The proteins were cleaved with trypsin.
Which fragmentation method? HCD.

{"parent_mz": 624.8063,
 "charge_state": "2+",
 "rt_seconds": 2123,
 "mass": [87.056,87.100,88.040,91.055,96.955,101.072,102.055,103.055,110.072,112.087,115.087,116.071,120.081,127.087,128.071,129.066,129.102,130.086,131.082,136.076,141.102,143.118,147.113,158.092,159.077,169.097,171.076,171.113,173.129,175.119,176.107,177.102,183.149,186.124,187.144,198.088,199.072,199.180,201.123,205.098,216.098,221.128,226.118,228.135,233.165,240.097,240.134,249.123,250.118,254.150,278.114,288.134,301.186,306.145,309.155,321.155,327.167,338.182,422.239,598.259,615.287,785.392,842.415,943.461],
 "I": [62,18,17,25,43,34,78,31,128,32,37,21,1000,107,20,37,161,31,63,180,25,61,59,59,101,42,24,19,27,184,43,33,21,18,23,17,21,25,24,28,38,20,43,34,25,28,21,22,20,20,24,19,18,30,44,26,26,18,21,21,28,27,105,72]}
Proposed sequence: TGFTGGLNYYR - near certain, 98%
Elemental formula: C57H81N15O17
Calculated mass: 1247.5935 Da
Precursor error: +3.6 ppm
Intensity explained: 63%
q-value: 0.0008
Stretches of unproven order: T1-G2, G6-L7, N8-Y9
Fragment ions: immonium F 120.081, y1 175.119, immonium Y 136.076, y7 842.415, b2 159.077, y8 943.461, a2 131.082, immonium N 87.056, int(GL-CO) 143.118, y1-NH3 158.092, int(TGG) 216.098, int(LN) 228.135, int(GF-CO) 177.102, immonium R-NH3 112.087, b3 306.145, y4 615.287, int(GF) 205.098, y6 785.392, y2-NH3 321.155, int(NY) 278.114, int(FT) 249.123, y4-NH3 598.259, int(FT-CO) 221.128, int(NY-CO) 250.118, int(GL) 171.113, b3-H2O 288.134, y2 338.182, int(TGG-H2O) 198.088